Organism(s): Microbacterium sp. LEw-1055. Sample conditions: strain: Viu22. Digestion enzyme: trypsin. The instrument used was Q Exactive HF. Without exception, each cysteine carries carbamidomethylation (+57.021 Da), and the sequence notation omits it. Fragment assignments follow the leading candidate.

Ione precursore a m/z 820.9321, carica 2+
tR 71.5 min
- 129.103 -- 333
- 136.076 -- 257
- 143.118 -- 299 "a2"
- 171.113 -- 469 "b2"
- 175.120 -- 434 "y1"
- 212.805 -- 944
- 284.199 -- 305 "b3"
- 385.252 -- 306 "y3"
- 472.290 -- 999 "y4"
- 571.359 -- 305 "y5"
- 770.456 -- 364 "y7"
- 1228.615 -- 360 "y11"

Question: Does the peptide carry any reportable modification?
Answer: The answer is no.

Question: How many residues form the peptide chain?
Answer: The peptide is 15 residues long.

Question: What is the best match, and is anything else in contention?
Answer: LGLEAEEEQAVSPIR (near certain, 99%)

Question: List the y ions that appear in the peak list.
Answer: y1, y3, y4, y5, y7 and y11.